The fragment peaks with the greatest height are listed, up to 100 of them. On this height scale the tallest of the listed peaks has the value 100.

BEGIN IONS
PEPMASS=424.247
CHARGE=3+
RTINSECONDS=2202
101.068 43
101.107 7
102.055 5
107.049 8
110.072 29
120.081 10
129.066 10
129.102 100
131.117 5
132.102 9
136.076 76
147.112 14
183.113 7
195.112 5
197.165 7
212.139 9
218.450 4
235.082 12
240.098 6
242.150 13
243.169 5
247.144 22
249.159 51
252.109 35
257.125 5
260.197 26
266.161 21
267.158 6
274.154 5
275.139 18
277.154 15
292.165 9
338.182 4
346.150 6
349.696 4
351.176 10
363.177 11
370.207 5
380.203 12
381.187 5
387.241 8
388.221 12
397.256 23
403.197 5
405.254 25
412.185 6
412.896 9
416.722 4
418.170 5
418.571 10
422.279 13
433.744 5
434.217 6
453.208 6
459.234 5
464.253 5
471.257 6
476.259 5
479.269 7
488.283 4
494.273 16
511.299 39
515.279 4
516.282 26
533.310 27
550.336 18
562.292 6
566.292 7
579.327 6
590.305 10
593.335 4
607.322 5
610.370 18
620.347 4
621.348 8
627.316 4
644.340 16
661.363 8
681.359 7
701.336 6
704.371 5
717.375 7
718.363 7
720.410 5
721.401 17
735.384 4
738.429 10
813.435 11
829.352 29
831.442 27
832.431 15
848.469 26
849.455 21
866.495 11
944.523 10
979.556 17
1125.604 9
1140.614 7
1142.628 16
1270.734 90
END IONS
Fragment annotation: 132.102 y1 | 260.197 y2 | 397.256 y3 | 511.299 y4 | 610.370 y5 | 738.429 y6 | 866.495 y7 | 433.744 y7^2 | 979.556 y8 | 1142.628 y9 | 292.165 b2 | 405.254 b3 | 533.310 b4 | 267.158 b4^2 | 661.363 b5 | 243.169 y2-NH3 | 494.273 y4-NH3 | 593.335 y5-NH3 | 721.401 y6-NH3 | 849.455 y7-NH3 | 1125.604 y9-NH3 | 274.154 b2-H2O | 275.139 b2-NH3 | 387.241 b3-H2O | 388.221 b3-NH3 | 516.282 b4-NH3 | 644.340 b5-NH3 | 101.107 a1 | 418.571 p-NH3^3 | 1270.734 p | 351.176 internal-VNH | 370.207 internal-LQQ | 380.203 internal-NHK | 110.072 imm(H) | 136.076 imm(Y)
Candidate peptides: {"KYLQQVNHKL": "firm, 99%"}
Theoretical neutral mass: 1269.7194 Da
Explained intensity: 46%
Backbone bonds with an ion: 9 of 9
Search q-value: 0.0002
Protein match: Sterol regulatory element-binding protein 2 (SREBF2, Q12772)
Location: 378-387
Organism: Homo sapiens
Measured neutral mass: 1269.719 Da
Residues the ladder does not order: none

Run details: Sample species: Homo sapiens. The sample: extract: MHC class I immunoprecipitated peptides. Measurement was carried out with no protease digestion. The instrument in this experiment was orbitrap.